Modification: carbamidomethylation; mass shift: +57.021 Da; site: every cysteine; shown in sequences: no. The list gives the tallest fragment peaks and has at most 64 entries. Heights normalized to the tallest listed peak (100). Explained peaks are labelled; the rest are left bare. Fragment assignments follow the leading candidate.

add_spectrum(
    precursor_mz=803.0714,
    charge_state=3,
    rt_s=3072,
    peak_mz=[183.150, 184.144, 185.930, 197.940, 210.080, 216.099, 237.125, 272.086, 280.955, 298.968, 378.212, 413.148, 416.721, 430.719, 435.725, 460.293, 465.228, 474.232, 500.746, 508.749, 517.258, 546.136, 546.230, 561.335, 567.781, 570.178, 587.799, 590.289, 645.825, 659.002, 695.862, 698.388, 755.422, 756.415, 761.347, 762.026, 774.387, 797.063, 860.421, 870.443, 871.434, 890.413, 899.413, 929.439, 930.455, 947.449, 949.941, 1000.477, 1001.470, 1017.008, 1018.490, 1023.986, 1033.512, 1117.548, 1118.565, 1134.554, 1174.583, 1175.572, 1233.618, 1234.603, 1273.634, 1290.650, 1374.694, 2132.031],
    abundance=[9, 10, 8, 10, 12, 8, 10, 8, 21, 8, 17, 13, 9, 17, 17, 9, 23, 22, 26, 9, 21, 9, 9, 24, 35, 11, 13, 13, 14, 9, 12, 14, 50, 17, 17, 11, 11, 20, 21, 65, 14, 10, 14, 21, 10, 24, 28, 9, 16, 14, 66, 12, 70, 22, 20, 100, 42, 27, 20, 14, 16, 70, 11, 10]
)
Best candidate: no reliable match
Measured neutral mass: 2406.192 Da

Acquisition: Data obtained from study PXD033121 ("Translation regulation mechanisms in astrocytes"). The sample analysed here came from Mus musculus. The peptides result from digestion with trypsin. Tandem mass spectra were obtained on Q Exactive HF by means of HCD fragmentation.